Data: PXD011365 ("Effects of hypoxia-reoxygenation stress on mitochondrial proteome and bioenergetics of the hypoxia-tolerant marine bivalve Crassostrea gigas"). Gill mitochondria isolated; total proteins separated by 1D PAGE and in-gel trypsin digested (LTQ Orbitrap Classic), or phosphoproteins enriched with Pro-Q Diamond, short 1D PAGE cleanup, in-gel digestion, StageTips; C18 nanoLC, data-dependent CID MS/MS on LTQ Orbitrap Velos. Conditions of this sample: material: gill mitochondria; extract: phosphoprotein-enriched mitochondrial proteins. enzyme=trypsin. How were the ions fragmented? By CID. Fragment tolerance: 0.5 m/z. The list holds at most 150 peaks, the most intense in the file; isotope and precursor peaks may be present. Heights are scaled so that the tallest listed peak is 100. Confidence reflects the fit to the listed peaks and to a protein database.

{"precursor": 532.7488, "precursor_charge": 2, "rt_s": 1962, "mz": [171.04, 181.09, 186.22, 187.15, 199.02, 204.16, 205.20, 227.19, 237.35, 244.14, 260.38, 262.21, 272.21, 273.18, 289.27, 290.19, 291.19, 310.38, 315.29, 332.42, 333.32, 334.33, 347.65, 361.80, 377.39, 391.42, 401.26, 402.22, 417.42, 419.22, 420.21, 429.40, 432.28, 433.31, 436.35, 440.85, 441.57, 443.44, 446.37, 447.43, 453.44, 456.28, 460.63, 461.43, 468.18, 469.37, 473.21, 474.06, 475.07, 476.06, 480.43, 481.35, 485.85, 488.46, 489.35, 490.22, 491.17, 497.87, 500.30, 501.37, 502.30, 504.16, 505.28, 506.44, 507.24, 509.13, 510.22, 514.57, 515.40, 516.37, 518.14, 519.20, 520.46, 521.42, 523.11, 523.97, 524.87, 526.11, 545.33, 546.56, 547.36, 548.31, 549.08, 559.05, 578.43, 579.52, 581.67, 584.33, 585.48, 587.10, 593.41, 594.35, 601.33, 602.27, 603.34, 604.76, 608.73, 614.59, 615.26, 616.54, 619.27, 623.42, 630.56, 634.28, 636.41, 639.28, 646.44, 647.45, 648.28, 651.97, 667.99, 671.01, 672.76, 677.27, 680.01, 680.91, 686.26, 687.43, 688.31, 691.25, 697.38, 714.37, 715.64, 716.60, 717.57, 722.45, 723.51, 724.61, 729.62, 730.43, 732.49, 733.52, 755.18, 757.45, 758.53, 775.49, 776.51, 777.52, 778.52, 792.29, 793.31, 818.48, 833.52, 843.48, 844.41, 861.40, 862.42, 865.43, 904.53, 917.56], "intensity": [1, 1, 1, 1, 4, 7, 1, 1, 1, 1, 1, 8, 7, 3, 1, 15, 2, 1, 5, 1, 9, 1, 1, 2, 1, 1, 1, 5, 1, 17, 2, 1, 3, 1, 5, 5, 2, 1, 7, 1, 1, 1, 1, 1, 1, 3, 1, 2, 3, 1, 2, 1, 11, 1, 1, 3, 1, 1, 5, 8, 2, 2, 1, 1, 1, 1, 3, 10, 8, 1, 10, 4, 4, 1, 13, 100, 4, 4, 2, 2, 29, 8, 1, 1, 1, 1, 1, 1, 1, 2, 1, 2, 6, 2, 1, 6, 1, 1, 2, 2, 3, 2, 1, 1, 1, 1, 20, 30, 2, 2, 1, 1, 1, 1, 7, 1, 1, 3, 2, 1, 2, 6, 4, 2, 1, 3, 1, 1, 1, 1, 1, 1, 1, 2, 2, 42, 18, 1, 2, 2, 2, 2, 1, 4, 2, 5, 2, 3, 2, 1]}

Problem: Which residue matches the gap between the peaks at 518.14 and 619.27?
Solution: Taking the difference yields 101.13, in agreement with threonine (T), residue mass 101.05.

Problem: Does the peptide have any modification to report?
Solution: Yes. Modification entry: carbamidomethylation on C1.

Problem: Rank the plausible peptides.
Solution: {"C(cam)EEVTIEGK": 0.99}

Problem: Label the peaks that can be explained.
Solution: 204.16 y2+ | 262.21 a2+ | 272.21 b2-H2O+ | 290.19 b2+ | 333.32 y3+ | 419.22 b3+ | 420.21 b3+ 13C | 446.37 y4+ | 447.43 y4+ 13C | 490.22 a4+ | 500.30 b4-H2O+ | 518.14 b4+ | 519.20 b4+ 13C | 523.97 precursor-H2O++ | 547.36 y5+ | 548.31 y5+ 13C | 601.33 b5-H2O+ | 602.27 b5-H2O+ 13C | 619.27 b5+ | 646.44 y6+ | 714.37 b6-H2O+ | 775.49 y7+ | 776.51 y7+ 13C | 843.48 b7-H2O+ | 844.41 b7-H2O+ 13C | 861.40 b7+ | 862.42 b7+ 13C

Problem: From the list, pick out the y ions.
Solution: y2, y3, y4, y5, y6 and y7.

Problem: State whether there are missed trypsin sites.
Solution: None present.